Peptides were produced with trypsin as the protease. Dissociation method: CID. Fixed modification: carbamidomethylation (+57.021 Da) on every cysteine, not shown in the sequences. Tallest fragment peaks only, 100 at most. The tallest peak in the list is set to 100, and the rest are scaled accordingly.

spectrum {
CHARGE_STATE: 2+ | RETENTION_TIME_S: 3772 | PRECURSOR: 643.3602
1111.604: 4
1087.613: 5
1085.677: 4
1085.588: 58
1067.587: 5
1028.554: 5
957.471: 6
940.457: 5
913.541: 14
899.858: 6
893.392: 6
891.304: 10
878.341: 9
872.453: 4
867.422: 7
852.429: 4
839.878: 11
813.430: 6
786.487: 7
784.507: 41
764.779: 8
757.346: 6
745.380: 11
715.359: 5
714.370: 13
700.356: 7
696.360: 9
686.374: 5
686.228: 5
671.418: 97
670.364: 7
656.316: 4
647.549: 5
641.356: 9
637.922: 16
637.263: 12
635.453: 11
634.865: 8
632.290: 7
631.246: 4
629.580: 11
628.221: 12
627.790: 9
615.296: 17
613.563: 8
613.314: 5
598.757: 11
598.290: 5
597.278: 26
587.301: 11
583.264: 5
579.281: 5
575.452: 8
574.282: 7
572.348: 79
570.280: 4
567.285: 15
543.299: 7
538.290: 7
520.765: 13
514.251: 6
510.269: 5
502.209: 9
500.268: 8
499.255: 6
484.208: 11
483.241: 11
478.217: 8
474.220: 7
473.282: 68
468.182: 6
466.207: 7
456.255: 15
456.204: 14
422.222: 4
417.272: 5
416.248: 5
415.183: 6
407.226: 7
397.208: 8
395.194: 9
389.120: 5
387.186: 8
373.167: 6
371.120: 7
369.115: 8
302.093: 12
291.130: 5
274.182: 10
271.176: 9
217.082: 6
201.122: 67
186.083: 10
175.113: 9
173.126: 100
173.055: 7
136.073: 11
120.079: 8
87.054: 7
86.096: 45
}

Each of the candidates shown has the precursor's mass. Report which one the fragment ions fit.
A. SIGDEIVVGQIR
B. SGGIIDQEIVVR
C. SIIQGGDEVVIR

A. Compare the matched b and y ions: 15 for A, 2 for B and 4 for C.

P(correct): 99%
Assigned peaks:
  473.282 y4
  572.348 y5
  671.418 y6
  784.507 y7
  913.541 y8
  1028.554 y9
  1085.588 y10
  543.299 y10++
  201.122 b2
  373.167 b4
  502.209 b5
  615.296 b6
  714.370 b7
  813.430 b8
  1111.604 b11
  271.176 y2-NH3
  456.255 y4-NH3
  1067.587 y10-H2O
  484.208 b5-H2O
  597.278 b6-H2O
  696.360 b7-H2O
  852.429 b9-H2O
  173.126 a2
  474.220 a5
  587.301 a6
  173.055 int GD
  415.183 int IGDE
  86.096 Imm-L/I